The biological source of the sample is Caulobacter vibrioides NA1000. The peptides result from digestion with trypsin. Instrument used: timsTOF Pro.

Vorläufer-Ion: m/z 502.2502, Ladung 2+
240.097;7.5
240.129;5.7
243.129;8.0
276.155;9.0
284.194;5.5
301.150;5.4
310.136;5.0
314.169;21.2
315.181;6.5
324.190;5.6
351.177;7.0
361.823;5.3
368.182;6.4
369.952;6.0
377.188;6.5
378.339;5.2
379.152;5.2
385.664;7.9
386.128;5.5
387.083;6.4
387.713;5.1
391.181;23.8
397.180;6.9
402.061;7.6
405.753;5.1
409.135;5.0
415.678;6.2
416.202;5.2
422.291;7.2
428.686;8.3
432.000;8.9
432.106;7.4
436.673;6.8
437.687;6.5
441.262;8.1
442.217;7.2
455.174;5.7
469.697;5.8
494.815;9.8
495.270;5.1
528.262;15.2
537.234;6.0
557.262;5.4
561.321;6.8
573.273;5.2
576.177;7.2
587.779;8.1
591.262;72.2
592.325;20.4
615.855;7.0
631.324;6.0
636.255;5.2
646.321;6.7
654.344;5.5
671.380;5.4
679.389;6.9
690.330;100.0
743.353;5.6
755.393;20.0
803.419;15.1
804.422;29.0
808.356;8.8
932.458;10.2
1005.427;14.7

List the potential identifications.
* AEIVAEDEK	0.99

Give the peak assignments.
y2	276.155
b3	314.169
y3	391.181
y5	591.262
y6	690.330
y7	803.419
y8	932.458

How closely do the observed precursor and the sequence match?
The error is -1.1 ppm, given a calculated m/z of 502.2508.

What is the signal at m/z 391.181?
m/z 391.181 is due to y3, that is, the last 3 residues (DEK), charge 1+.

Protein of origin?
3-dehydroquinate synthase (aroB, B8H332), residues 230 to 238.